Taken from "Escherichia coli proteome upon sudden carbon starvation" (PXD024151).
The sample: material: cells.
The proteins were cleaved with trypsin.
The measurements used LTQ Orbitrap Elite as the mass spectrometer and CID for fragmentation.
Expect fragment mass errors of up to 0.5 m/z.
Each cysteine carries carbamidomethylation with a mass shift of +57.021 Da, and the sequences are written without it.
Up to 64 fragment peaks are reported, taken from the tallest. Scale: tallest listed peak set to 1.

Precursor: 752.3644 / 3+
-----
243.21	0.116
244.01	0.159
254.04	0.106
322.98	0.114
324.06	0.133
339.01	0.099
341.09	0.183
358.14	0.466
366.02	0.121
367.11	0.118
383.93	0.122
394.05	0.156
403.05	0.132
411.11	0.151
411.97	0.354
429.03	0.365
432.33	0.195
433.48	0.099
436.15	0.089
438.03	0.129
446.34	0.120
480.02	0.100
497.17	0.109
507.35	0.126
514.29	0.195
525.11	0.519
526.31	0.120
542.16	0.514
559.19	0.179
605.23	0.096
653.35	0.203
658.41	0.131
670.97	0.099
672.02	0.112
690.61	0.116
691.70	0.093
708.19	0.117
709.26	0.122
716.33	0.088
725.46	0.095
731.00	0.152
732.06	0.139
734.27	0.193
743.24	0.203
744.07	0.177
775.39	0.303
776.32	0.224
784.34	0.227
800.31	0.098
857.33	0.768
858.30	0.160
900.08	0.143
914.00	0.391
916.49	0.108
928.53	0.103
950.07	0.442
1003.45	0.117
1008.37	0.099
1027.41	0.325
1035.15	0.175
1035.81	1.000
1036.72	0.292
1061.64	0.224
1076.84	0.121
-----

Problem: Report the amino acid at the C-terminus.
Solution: K (lysine).

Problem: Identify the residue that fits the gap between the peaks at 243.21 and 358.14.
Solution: Peak-to-peak difference 114.93; matches aspartate (D), residue mass 115.03.

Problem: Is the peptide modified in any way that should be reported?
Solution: Yes. To be listed: oxidation on M7.

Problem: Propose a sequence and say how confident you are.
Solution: NAGDAIM[Oxidation]QVYDGTKPMDVVSK (prob. 98%)

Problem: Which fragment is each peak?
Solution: b3 243.21, b4-NH3 341.09, b4 358.14, b5-H2O 411.11, b5 429.03, y4 432.33, b6 542.16, y7 775.39, b8-NH3 800.31, y15^2 857.33, y16^2 914.00, b9 916.49, y19^2 1035.81, y10 1061.64